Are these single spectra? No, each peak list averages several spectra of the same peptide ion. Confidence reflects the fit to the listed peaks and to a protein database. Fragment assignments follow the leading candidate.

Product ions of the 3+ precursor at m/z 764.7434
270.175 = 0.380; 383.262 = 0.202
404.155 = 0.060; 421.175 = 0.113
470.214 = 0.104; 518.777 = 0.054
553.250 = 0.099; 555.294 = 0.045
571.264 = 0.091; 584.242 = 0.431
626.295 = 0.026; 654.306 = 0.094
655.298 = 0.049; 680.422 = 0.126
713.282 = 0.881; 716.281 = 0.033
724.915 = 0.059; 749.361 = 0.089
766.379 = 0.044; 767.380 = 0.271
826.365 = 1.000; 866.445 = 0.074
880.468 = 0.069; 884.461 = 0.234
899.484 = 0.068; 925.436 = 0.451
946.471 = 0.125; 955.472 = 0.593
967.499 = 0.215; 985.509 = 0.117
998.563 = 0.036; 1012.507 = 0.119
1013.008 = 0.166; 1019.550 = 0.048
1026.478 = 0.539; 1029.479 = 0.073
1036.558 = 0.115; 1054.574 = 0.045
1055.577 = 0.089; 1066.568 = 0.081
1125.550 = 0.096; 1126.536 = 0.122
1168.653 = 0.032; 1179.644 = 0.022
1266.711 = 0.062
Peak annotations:
ion	m/z
y3+	421.18
y4+	584.24
y5+	713.28
y6+	826.37
y7+	925.44
y8+	1026.48
y9+	1125.55
y13++	749.36
y17++	955.47
b3+	270.18
b4+	383.26
b7+	680.42
b11+	1054.57
b13+	1266.71
y3-NH3+	404.16
y17-H2O++	946.47
b11-H2O+	1036.56
int PTVDG	470.21
int PTVDGT	571.26
y9+ 13C	1126.54
Candidates, best first:
- GVILPTVDGTTLVTVLEYC[+57.0215]NK (prob. 99%)
Modifications: carbamidomethylation on C19 | Molecular formula: C102H170N24O33S | Theoretical neutral mass: 2291.2083 Da | Intensity explained: 72% | Bonds covered: 12 of 20

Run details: The analysed material came from Zea mays. Spectra were acquired by CID fragmentation.